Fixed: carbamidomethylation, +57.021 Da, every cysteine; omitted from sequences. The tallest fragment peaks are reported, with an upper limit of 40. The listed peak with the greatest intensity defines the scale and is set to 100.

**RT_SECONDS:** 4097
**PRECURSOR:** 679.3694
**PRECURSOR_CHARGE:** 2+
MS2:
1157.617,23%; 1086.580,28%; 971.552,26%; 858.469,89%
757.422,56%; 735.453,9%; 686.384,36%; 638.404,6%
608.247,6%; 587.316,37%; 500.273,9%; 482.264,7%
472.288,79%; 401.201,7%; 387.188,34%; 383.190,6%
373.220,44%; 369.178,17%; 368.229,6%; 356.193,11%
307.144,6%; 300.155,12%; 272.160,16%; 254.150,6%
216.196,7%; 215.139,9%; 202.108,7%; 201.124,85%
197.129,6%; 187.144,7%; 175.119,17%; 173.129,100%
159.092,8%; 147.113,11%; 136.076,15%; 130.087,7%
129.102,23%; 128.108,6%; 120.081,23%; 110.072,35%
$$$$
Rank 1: SLADLTAVDVPTR
Estimated confidence: near certain, 99%
Lower-ranked matches: none
PTMs: none; Formula: C58H100N16O21; Theoretical neutral mass: 1356.7249 Da; Precursor mass error: -0.5 ppm; Bonds covered: 10 of 12; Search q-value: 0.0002; Source protein: NADH dehydrogenase [ubiquinone] iron-sulfur protein 3, mitochondrial (Ndufs3, Q9DCT2); Location: 109-121; Organism: Mus musculus; Neutral mass: 1356.724 Da
Explained peaks:
m/z 173.129: a2
m/z 175.119: y1
m/z 187.144: int LT-CO
m/z 197.129: int VP
m/z 201.124: b2
m/z 215.139: int LT
m/z 254.150: b3-H2O
m/z 272.160: b3
m/z 300.155: int LAD
m/z 356.193: y3-NH3
m/z 369.178: b4-H2O
m/z 373.220: y3
m/z 387.188: b4
m/z 401.201: int ADLT
m/z 472.288: y4
m/z 482.264: b5-H2O
m/z 500.273: b5
m/z 587.316: y5
m/z 686.384: y6
m/z 757.422: y7
m/z 858.469: y8
m/z 971.552: y9
m/z 1086.580: y10
m/z 1157.617: y11

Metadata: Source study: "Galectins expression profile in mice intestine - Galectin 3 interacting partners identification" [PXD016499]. Sample source (organism): Mus musculus. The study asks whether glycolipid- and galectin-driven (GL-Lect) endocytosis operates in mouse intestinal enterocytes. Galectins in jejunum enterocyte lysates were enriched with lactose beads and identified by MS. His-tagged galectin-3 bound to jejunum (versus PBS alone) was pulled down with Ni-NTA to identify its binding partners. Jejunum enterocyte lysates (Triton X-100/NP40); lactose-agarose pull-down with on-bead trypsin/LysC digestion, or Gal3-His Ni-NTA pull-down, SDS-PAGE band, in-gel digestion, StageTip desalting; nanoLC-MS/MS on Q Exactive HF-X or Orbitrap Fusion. Experimental condition: strain: C57BL/6; material: jejunum enterocytes. Digestion of the proteins employed trypsin. Method used for fragmentation: HCD.